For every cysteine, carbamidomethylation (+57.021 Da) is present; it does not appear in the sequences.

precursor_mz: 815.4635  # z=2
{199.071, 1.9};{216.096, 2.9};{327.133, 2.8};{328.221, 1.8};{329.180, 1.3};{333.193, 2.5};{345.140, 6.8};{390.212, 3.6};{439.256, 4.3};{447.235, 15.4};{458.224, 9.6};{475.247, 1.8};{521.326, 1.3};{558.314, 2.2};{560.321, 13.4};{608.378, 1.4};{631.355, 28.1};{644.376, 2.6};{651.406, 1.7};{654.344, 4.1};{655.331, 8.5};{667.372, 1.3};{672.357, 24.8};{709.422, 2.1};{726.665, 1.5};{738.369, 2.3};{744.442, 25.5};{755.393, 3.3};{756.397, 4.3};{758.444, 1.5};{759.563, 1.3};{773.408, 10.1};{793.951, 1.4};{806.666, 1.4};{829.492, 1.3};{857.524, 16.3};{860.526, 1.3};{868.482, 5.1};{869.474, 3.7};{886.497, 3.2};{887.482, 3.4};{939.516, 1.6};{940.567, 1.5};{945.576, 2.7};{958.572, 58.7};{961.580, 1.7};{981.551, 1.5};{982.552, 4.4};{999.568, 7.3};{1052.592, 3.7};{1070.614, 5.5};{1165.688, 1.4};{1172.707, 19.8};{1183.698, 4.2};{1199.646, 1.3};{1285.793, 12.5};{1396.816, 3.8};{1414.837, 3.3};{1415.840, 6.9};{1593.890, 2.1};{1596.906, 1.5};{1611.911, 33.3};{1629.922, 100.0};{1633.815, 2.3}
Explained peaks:
333.193 y2
390.212 y3
447.235 y4
560.321 y5
631.355 y6
744.442 y7
857.524 y8
958.572 y9
1172.707 y10
1285.793 y11
1414.837 y12
758.444 y13 2+
216.096 b2
345.140 b3
458.224 b4
672.357 b5
773.408 b6
886.497 b7
999.568 b8
1070.614 b9
1183.698 b10
940.567 y9-H2O
1396.816 y12-H2O
199.071 b2-NH3
327.133 b3-H2O
654.344 b5-H2O
655.331 b5-NH3
755.393 b6-H2O
868.482 b7-H2O
869.474 b7-NH3
981.551 b8-H2O
982.552 b8-NH3
1052.592 b9-H2O
1165.688 b10-H2O
1629.922 parent
328.221 int. LK[hydroxyisobutyryl]
558.314 int. TELK[hydroxyisobutyryl]
Likeliest peptide: NTELK[hydroxyisobutyryl]TLLAIGGWK (highly likely)
Mods: hydroxyisobutyrylation on K5; Bond coverage: 12 of 13; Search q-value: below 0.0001; Precursor neutral mass: 1628.912 Da

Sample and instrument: Sample origin: Mus musculus. The sample: material: kidney. Enzyme used for proteolysis: trypsin. MS used: timsTOF Pro. Where isotope peaks gave a fragment's charge, it was converted to its singly charged m/z.